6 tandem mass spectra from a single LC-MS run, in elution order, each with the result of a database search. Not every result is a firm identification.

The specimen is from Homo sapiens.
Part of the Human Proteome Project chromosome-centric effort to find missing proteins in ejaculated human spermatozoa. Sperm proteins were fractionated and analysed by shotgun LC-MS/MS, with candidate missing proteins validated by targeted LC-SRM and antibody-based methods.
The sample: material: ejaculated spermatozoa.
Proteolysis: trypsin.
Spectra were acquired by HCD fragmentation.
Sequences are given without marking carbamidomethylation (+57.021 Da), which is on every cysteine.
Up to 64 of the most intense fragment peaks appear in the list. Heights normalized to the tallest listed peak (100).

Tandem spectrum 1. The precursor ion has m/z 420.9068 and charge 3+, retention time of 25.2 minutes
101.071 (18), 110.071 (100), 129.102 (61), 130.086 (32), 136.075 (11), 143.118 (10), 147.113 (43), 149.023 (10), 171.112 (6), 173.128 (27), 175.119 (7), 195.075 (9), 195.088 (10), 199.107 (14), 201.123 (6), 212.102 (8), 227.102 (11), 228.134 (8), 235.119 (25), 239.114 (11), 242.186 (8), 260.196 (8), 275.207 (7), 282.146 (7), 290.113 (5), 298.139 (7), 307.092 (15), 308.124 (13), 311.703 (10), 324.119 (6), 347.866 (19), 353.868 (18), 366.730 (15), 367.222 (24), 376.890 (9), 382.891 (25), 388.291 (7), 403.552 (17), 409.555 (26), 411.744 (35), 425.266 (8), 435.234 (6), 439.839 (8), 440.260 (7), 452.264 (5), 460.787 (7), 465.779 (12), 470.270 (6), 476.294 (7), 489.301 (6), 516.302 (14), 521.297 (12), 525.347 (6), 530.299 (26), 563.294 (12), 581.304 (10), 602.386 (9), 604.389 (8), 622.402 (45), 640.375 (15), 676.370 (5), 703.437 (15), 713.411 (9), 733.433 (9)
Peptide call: NPEAVQPHLKK
Assignment confidence: high
Bonds covered: 9 of 10
From protein: Dynein axonemal heavy chain 2 (DNAH2, Q9P225)
Position in protein: 1551-1561
Organism: Homo sapiens
Fragment annotation:
101.071 18 imm. Q
110.071 100 imm. H
129.102 61 y1-18
130.086 32 y1-17
136.075 11 ?
143.118 10 ?
147.113 43 y1
149.023 10 ?
171.112 6 ?
173.128 27 ?
175.119 7 ?
195.075 9 b2-17
195.088 10 ?
199.107 14 ?
201.123 6 ?
212.102 8 b2
227.102 11 ?
228.134 8 ?
235.119 25 ?
239.114 11 ?
242.186 8 ?
260.196 8 ?
275.207 7 y2
282.146 7 ?
290.113 5 ?
298.139 7 int(PEA)
307.092 15 ?
308.124 13 ?
311.703 10 y5^2
324.119 6 b3-17
347.866 19 ?
353.868 18 ?
366.730 15 ?
367.222 24 y6-17^2
376.890 9 ?
382.891 25 y10^3
388.291 7 y3
403.552 17 ?
409.555 26 ?
411.744 35 ?
425.266 8 y7^2
435.234 6 ?
439.839 8 ?
440.260 7 ?
452.264 5 ?
460.787 7 y8^2
465.779 12 ?
470.270 6 ?
476.294 7 int(PHLK)
489.301 6 ?
516.302 14 y9-18^2
521.297 12 ?
525.347 6 y4
530.299 26 ?
563.294 12 ?
581.304 10 ?
602.386 9 ?
604.389 8 ?
622.402 45 y5
640.375 15 ?
676.370 5 ?
703.437 15 ?
713.411 9 ?
733.433 9 y6-17

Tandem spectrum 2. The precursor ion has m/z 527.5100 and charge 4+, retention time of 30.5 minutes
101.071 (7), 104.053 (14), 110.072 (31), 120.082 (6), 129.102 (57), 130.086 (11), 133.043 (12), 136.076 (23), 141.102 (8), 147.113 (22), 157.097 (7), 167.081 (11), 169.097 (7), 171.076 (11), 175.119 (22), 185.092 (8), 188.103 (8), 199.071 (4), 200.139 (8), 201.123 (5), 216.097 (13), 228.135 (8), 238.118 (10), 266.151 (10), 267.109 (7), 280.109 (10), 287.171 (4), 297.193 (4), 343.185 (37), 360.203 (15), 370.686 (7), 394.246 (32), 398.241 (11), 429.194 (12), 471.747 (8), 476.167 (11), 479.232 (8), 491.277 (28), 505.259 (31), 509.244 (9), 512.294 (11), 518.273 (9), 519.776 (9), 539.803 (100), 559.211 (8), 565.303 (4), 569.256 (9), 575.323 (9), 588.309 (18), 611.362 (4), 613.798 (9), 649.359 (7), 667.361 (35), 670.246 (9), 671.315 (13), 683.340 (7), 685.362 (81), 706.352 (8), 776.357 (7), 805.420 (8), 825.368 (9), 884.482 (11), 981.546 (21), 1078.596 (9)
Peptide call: NTN(deam)NNQSPSAPPAKPPSTQR
Assignment confidence: low
Close rivals: NTNNN(deam)QSPSAPPAKPPSTQR (very low); NTNN(deam)NQSPSAPPAKPPSTQR (very low)
The site of the modification is ambiguous.
From protein: A-kinase anchor protein 4 (AKAP4, Q5JQC9)
Position in protein: 184-203
Organism: Homo sapiens
Fragment annotation, assuming the first:
101.071 7 imm. Q
104.053 14 ?
110.072 31 ?
120.082 6 ?
129.102 57 ?
130.086 11 ?
133.043 12 ?
136.076 23 ?
141.102 8 int(AP-28)
147.113 22 ?
157.097 7 int(SP-28)
167.081 11 int(SP-18)
169.097 7 int(AP)
171.076 11 ?
175.119 22 y1
185.092 8 int(SP)
188.103 8 a2
199.071 4 b2-17
200.139 8 int(AK)
201.123 5 ?
216.097 13 b2
228.135 8 ?
238.118 10 ?
266.151 10 int(APP)
267.109 7 ?
280.109 10 ?
287.171 4 ?
297.193 4 int(PAK)
343.185 37 y6^2
360.203 15 y10^3
370.686 7 ?
394.246 32 int(PPAK)
398.241 11 ?
429.194 12 ?
471.747 8 ?
476.167 11 ?
479.232 8 ?
491.277 28 y9^2
505.259 31 ?
509.244 9 ?
512.294 11 ?
518.273 9 ?
519.776 9 ?
539.803 100 y10^2
559.211 8 b5
565.303 4 ?
569.256 9 ?
575.323 9 y11^2
588.309 18 y5
611.362 4 ?
613.798 9 ?
649.359 7 ?
667.361 35 y13^2
670.246 9 b6-17
671.315 13 ?
683.340 7 ?
685.362 81 y6
706.352 8 ?
776.357 7 ?
805.420 8 ?
825.368 9 ?
884.482 11 y8
981.546 21 y9
1078.596 9 y10

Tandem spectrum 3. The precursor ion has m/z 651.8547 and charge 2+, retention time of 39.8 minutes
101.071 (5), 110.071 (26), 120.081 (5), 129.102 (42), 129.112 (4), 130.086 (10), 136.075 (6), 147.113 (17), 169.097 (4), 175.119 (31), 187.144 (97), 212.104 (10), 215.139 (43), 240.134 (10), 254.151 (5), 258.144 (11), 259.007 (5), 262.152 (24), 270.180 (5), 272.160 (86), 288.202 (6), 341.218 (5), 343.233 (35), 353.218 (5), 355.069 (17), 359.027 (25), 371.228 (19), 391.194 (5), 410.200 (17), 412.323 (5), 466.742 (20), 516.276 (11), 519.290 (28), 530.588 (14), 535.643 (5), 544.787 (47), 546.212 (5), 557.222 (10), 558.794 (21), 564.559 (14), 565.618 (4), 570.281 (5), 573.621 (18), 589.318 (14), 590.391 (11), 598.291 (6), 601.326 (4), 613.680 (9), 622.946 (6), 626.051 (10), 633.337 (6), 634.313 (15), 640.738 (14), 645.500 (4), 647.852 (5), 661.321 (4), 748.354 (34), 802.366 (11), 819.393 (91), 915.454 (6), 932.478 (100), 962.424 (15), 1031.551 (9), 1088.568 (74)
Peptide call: TLGVIANDKESR
Assignment confidence: high
Bonds covered: 11 of 11
From protein: Armadillo repeat-containing protein 3 (ARMC3, Q5W041)
Position in protein: 214-225
Organism: Homo sapiens
Fragment annotation:
101.071 5 ?
110.071 26 ?
120.081 5 ?
129.102 42 ?
129.112 4 imm. R
130.086 10 ?
136.075 6 ?
147.113 17 ?
169.097 4 ?
175.119 31 y1
187.144 97 a2
212.104 10 ?
215.139 43 b2
240.134 10 int(KE-18)
254.151 5 b3-18
258.144 11 int(KE)
259.007 5 ?
262.152 24 y2
270.180 5 int(LGV)
272.160 86 b3
288.202 6 ?
341.218 5 int(GVIA)
343.233 35 a4
353.218 5 b4-18
355.069 17 ?
359.027 25 ?
371.228 19 b4
391.194 5 y3
410.200 17 y7^2
412.323 5 ?
466.742 20 y8^2
516.276 11 y9^2
519.290 28 y4
530.588 14 ?
535.643 5 ?
544.787 47 y10^2
546.212 5 ?
557.222 10 ?
558.794 21 ?
564.559 14 ?
565.618 4 ?
570.281 5 ?
573.621 18 ?
589.318 14 ?
590.391 11 ?
598.291 6 ?
601.326 4 y11^2
613.680 9 ?
622.946 6 ?
626.051 10 ?
633.337 6 ?
634.313 15 y5
640.738 14 ?
645.500 4 ?
647.852 5 ?
661.321 4 ?
748.354 34 y6
802.366 11 y7-17
819.393 91 y7
915.454 6 y8-17
932.478 100 y8
962.424 15 ?
1031.551 9 y9
1088.568 74 y10

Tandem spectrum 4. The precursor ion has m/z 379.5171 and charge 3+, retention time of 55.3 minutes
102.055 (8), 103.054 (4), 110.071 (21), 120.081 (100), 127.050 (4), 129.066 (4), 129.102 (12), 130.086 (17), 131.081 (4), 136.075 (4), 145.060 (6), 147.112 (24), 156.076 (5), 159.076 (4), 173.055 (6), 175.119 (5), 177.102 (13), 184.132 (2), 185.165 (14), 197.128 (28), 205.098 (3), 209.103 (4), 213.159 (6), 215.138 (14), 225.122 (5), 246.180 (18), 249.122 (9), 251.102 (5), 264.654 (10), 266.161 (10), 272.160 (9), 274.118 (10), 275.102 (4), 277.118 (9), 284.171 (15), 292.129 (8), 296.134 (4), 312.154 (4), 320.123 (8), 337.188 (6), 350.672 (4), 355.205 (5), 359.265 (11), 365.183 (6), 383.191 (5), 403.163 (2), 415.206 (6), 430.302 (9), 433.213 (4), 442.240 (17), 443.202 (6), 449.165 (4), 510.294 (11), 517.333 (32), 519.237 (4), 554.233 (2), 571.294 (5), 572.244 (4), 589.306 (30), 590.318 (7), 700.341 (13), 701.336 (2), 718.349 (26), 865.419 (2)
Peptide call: VN(deam)GFEFSAHK
Assignment confidence: high
Bonds covered: 8 of 9
From protein: Kelch-like protein 10 (KLHL10, Q6JEL2)
Position in protein: 45-54
Organism: Homo sapiens
Fragment annotation:
102.055 8 imm. E
103.054 4 ?
110.071 21 imm. H
120.081 100 imm. F
127.050 4 ?
129.066 4 ?
129.102 12 y1-18
130.086 17 y1-17
131.081 4 int(SA-28)
136.075 4 ?
145.060 6 int(N(deam)G-28)
147.112 24 y1
156.076 5 ?
159.076 4 int(SA)
173.055 6 int(N(deam)G)
175.119 5 ?
177.102 13 int(GF-28)
184.132 2 ?
185.165 14 ?
197.128 28 ?
205.098 3 int(GF)
209.103 4 int(AH)
213.159 6 ?
215.138 14 ?
225.122 5 ?
246.180 18 ?
249.122 9 int(FE-28)
251.102 5 ?
264.654 10 ?
266.161 10 y2-18
272.160 9 ?
274.118 10 ?
275.102 4 ?
277.118 9 int(FE)
284.171 15 y2
292.129 8 ?
296.134 4 int(SAH)
312.154 4 ?
320.123 8 int(N(deam)GF)
337.188 6 ?
350.672 4 y6-18^2
355.205 5 y3
359.265 11 ?
365.183 6 ?
383.191 5 ?
403.163 2 ?
415.206 6 ?
430.302 9 ?
433.213 4 y7^2
442.240 17 y4
443.202 6 int(FSAH)
449.165 4 int(N(deam)GFE)
510.294 11 ?
517.333 32 ?
519.237 4 y9^2
554.233 2 ?
571.294 5 y5-18
572.244 4 ?
589.306 30 y5
590.318 7 ?
700.341 13 y6-18
701.336 2 ?
718.349 26 y6
865.419 2 y7

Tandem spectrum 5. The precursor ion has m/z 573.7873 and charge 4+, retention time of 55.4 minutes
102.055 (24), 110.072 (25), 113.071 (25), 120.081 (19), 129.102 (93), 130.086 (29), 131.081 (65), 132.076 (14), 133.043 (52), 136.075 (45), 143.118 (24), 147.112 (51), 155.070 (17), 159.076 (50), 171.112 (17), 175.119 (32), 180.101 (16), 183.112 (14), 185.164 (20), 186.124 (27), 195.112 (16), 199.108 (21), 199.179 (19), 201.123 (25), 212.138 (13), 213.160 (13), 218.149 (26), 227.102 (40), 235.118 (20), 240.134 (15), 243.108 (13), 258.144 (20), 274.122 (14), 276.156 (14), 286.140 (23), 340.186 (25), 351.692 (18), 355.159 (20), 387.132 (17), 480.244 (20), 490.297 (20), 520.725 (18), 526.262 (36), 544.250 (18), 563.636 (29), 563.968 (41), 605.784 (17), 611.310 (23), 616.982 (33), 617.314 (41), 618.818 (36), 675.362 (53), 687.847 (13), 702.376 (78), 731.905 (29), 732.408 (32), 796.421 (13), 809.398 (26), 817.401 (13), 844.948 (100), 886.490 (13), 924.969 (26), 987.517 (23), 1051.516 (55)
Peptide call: ASN(deam)GLCPEILGKPHDPDSQKK
Assignment confidence: high
Bonds covered: 12 of 20
From protein: Protein Flattop (CFAP126, Q5VTH2)
Position in protein: 105-125
Organism: Homo sapiens
Fragment annotation:
102.055 24 imm. E
110.072 25 imm. H
113.071 25 ?
120.081 19 ?
129.102 93 y1-18
130.086 29 y1-17
131.081 65 a2
132.076 14 ?
133.043 52 imm. C(cam)
136.075 45 ?
143.118 24 int(GL-28)
147.112 51 y1
155.070 17 ?
159.076 50 b2
171.112 17 int(GL)
175.119 32 ?
180.101 16 ?
183.112 14 ?
185.164 20 ?
186.124 27 int(GK)
195.112 16 ?
199.108 21 int(PE-28)
199.179 19 ?
201.123 25 ?
212.138 13 ?
213.160 13 ?
218.149 26 ?
227.102 40 int(PE)
235.118 20 int(PH)
240.134 15 ?
243.108 13 ?
258.144 20 ?
274.122 14 int(LC)
276.156 14 ?
286.140 23 int(N(deam)GL)
340.186 25 int(PEI)
351.692 18 y6^2
355.159 20 ?
387.132 17 int(CPE)
480.244 20 ?
490.297 20 y4
520.725 18 ?
526.262 36 y9^2
544.250 18 ?
563.636 29 y15^3
563.968 41 y15^3+i
605.784 17 ?
611.310 23 ?
616.982 33 y16^3
617.314 41 y16^3+i
618.818 36 y11^2
675.362 53 y12^2
687.847 13 ?
702.376 78 y6
731.905 29 y13^2
732.408 32 y13^2+i
796.421 13 y14^2
809.398 26 ?
817.401 13 y7
844.948 100 y15^2
886.490 13 ?
924.969 26 y16^2
987.517 23 ?
1051.516 55 y9

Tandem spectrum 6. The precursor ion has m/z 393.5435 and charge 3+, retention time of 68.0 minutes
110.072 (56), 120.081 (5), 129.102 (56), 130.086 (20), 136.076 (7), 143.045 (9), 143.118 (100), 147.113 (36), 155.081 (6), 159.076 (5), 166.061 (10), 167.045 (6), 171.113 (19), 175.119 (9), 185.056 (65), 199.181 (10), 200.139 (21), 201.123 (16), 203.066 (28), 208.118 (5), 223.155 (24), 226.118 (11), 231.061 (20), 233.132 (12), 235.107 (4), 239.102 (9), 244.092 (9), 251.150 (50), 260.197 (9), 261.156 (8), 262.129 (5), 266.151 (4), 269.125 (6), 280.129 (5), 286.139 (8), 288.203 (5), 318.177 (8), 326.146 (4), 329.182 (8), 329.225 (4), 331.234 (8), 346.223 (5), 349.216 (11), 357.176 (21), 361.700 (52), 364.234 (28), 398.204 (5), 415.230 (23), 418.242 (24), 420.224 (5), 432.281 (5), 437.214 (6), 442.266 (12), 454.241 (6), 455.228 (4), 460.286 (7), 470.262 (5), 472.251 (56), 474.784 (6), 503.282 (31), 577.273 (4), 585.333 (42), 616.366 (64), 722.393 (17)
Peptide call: DDLLHIGPGNK
Assignment confidence: high
Bonds covered: 9 of 10
From protein: Nuclear pore membrane glycoprotein 210-like (NUP210L, Q5VU65)
Position in protein: 1434-1444
Organism: Homo sapiens
Fragment annotation:
110.072 56 imm. H
120.081 5 ?
129.102 56 y1-18
130.086 20 y1-17
136.076 7 ?
143.045 9 ?
143.118 100 ?
147.113 36 y1
155.081 6 ?
159.076 5 ?
166.061 10 ?
167.045 6 ?
171.113 19 ?
175.119 9 ?
185.056 65 ?
199.181 10 ?
200.139 21 ?
201.123 16 ?
203.066 28 a2
208.118 5 y4^2
223.155 24 ?
226.118 11 ?
231.061 20 b2
233.132 12 ?
235.107 4 ?
239.102 9 ?
244.092 9 ?
251.150 50 ?
260.197 9 ?
261.156 8 y2
262.129 5 ?
266.151 4 ?
269.125 6 int(PGN)
280.129 5 ?
286.139 8 ?
288.203 5 ?
318.177 8 y3
326.146 4 int(GPGN)
329.182 8 ?
329.225 4 ?
331.234 8 ?
346.223 5 ?
349.216 11 ?
357.176 21 ?
361.700 52 y7^2
364.234 28 int(LLH)
398.204 5 y4-17
415.230 23 y4
418.242 24 y8^2
420.224 5 ?
432.281 5 ?
437.214 6 ?
442.266 12 ?
454.241 6 ?
455.228 4 y5-17
460.286 7 ?
470.262 5 ?
472.251 56 y5
474.784 6 y9^2
503.282 31 ?
577.273 4 ?
585.333 42 y6
616.366 64 ?
722.393 17 y7